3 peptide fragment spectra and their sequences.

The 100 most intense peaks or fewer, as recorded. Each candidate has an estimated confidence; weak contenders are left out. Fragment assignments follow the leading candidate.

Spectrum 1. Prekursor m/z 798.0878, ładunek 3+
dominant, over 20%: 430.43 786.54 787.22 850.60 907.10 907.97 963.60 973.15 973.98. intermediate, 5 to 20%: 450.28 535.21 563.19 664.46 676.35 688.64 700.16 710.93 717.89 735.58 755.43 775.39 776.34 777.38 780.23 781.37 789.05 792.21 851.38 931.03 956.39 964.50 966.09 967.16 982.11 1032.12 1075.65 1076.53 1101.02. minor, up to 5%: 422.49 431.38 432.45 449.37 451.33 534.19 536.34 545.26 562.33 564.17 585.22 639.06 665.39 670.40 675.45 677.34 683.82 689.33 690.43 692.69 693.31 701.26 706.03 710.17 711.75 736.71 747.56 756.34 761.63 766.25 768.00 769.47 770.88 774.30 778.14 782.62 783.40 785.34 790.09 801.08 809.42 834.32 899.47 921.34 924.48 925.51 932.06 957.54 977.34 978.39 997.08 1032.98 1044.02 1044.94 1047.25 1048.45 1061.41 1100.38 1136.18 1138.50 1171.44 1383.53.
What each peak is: y4 or y8^2+ = 430.43, b4-NH3 = 450.28, b4-NH3 13C = 451.33, y5 = 545.26, b5-NH3 = 563.19, b5-NH3 13C = 564.17, y12^2+ = 664.46, b6-NH3 = 676.35, b6-NH3 13C = 677.34, b6 = 693.31, y13^2+ = 700.16, y14^2+ = 735.58, y21^3+ = 755.43, b7-NH3 = 775.39, y16^2+ = 850.60, y17^2+ = 907.10, y18^2+ = 963.60, b18-H2O^2+ = 973.15, y19^2+ = 1032.12, y20^2+ = 1075.65
Sequence: QNSHIIVMAATNRPNSIDAALR (secure, 99%)
PTMs: none
Chemical formula: C100H170N34O32S
Matched intensity: 46%
Bond coverage: 10 of 21
Order not fixed by the main ion series: V7-M8, T11-I17, D18-R22

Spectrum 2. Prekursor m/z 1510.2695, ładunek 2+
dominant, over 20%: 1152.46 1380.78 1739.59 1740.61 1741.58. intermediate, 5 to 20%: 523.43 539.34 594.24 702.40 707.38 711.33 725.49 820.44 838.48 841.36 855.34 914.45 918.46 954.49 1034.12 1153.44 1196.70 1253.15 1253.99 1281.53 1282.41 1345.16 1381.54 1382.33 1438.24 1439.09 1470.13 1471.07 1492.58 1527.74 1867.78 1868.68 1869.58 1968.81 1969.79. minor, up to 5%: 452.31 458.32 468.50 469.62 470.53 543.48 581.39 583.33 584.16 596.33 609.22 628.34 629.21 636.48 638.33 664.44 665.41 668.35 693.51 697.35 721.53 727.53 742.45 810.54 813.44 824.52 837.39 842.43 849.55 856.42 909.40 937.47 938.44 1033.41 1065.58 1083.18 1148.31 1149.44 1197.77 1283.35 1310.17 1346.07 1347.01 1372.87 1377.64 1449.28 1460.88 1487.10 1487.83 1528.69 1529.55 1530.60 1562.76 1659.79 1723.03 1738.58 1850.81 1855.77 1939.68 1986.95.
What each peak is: y5 = 539.34, b7 = 628.34, y6 = 702.40, b8-NH3 = 725.49, b8 = 742.45, b9-H2O = 837.39, b9-NH3 = 838.48, b9 = 855.34, b9 13C = 856.42, y8 = 918.46, b10-NH3 = 937.47, b10-NH3 13C = 938.44, b10 = 954.49, y9 = 1065.58, y10 or b12 = 1152.46, y21^2+ = 1196.70, y22^2+ = 1253.15, y11 = 1281.53, y11 13C = 1282.41, b14 = 1377.64, y25^2+ or y12 = 1380.78, y15 = 1739.59, y15 13C = 1740.61, y16 or b18 = 1867.78, y17 = 1968.81, y17 13C = 1969.79
Sequence: SGDAAIINLVPTKPLC(mmts)VESFSEYPPLGR (secure, 99%)
PTMs: methylthio (MMTS) blocking on C16
Chemical formula: C135H215N33O41S2
Matched intensity: 55%
Bond coverage: 13 of 27
Organism: Bemisia tabaci
Order not fixed by the main ion series: S1-I6, T12-K13, L15-V17, E18-S19, S21-E22, P24-R28

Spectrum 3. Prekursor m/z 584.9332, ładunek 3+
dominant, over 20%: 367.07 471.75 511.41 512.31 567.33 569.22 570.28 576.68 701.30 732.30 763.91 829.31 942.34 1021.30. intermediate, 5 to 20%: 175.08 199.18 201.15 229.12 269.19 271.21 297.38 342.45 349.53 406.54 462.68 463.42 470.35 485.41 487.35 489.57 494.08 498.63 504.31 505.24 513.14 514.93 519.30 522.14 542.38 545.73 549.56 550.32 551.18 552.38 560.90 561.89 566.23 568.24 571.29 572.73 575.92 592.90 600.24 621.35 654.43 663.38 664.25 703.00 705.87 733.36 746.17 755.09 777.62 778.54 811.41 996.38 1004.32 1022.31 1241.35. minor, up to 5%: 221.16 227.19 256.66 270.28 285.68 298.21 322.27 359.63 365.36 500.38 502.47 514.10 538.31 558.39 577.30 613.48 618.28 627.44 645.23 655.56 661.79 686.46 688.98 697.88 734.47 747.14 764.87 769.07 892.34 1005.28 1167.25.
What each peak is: a2 = 199.18, b2 = 227.19, b4 = 500.38, b8^2+ = 511.41, y4 = 512.31, y4 13C = 513.14, y9^2+ = 545.73, y5 = 569.22, y5 13C = 570.28, b10^2+ = 621.35, y10^2+ = 627.44, b5 = 663.38, b11^2+ = 703.00, y6 = 732.30, y6 13C = 733.36, b12^2+ = 746.17, y12^2+ = 763.91, b6 = 778.54, y13-H2O^2+ = 811.41, b7 = 892.34, b8 = 1021.30, b8 13C = 1022.31
Sequence: LISWYDNEYGYSSR (secure, 99%)
PTMs: none
Chemical formula: C80H109N19O26
Matched intensity: 31%
Bond coverage: 10 of 13
Organism: Bemisia tabaci
Order not fixed by the main ion series: S3-W4, S13-R14

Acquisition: The biological material was derived from Bemisia tabaci. Experimental condition: material: whole adult insects; medium: cotton seedlings. Protease: trypsin. Analysis was carried out on LTQ Orbitrap Velos. Expect fragment mass errors of up to 0.5 m/z.